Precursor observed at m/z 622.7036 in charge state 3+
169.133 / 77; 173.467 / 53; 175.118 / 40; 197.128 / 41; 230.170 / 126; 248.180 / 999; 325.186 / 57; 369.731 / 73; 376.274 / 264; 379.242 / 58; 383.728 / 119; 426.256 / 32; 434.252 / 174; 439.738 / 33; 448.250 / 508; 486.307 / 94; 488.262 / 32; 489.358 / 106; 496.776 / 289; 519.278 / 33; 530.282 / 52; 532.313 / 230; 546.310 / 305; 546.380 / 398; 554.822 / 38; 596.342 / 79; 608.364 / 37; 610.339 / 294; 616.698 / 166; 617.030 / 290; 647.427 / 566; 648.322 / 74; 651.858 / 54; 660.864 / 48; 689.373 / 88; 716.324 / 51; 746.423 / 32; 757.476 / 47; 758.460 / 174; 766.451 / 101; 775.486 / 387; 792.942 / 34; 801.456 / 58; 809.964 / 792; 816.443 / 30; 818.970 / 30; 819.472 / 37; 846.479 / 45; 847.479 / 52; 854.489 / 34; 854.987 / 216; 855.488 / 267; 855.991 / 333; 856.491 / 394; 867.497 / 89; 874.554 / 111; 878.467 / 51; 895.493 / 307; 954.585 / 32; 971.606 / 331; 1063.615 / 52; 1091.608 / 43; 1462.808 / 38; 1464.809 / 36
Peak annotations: 376.274 y1 +K(tmt) | 489.358 y2 +L | 546.380 y3 +G | 647.427 y4 +T | 775.486 y5 +Q | 874.554 y6 +V | 971.606 y7 +P | 486.307 y7^2+ | 766.451 b4 | 383.728 b4^2+ | 895.493 b5 +E | 448.250 b5^2+ | 496.776 b6^2+ +P | 1091.608 b7 +V | 546.310 b7^2+ | 610.339 b8^2+ +Q | 660.864 b9^2+ +T | 689.373 b10^2+ +G | 757.476 y5-H2O | 758.460 y5-NH3 | 379.242 y5-H2O^2+ | 954.585 y7-NH3 | 1462.808 y11-H2O | 878.467 b5-NH3 | 439.738 b5-NH3^2+ | 488.262 b6-NH3^2+ | 651.858 b9-H2O^2+ | 867.497 a5 | 1063.615 a7 | 616.698 parent-H2O^3+ | 617.030 parent-NH3^3+ | 169.133 PV-CO internal | 197.128 PV internal | 325.186 PVQ internal | 596.342 PVQTGL internal | 230.170 cleaved tag
Sequence: (tmt)-RSVH(cam)EPVQTGLK(tmt)
Confidence: more likely than not

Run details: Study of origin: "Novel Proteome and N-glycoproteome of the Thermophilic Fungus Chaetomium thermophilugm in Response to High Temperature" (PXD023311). Species of origin: Thermochaetoides thermophila. The sample: strain: CGMCC 3.17990; material: mycelium; medium: CCM medium; time: 3 days growth; temperature: 30, 50 and 55 °C mixed in one TMT set; fraction: 14. Cleavage enzyme: trypsin. Which instrument and fragmentation? Q Exactive Plus and HCD.